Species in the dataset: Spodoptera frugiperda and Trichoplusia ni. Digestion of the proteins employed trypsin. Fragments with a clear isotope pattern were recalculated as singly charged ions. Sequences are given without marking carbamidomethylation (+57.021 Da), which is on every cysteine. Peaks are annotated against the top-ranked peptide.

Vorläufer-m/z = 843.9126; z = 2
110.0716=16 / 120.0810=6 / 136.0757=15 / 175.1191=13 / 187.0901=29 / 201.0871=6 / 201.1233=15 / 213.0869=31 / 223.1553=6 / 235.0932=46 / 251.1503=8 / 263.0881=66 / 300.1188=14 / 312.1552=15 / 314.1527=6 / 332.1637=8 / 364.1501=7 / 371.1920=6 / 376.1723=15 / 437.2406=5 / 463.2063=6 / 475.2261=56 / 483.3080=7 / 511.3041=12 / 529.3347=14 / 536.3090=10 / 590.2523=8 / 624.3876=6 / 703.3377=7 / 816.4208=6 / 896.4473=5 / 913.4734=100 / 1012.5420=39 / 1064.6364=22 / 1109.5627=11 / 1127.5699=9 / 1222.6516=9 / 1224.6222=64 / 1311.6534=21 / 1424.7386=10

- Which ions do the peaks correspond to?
  y1+: 175.12
int LS: 201.12
int PD: 213.09
a2+: 235.09
b2+: 263.09
int SPD: 300.12
int PDV: 312.16
int MLS-H2O: 314.15
int MLS: 332.16
b3+: 376.17
b4+: 463.21
y4+: 475.23
y5+: 590.25
y6+: 703.34
y7+: 816.42
y8-NH3+: 896.45
y8+: 913.47
y9+: 1012.54
y10-H2O+: 1109.56
y10+: 1127.57
y11+: 1224.62
y12+: 1311.65
y13+: 1424.74

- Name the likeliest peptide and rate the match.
  MMLSPDVPLLDGNER [confident, 99%]

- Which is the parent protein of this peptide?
  Nuclear pore complex protein Nup160 homolog (LOC118281740, A0A9R0DLG1, Spodoptera frugiperda), residues 538 to 552 (shared; other genes: 1).

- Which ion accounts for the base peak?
  The peak at m/z 913.4734 comes from y8+, that is, the last 8 residues (PLLDGNER), charge 1+.

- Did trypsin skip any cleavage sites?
  None present.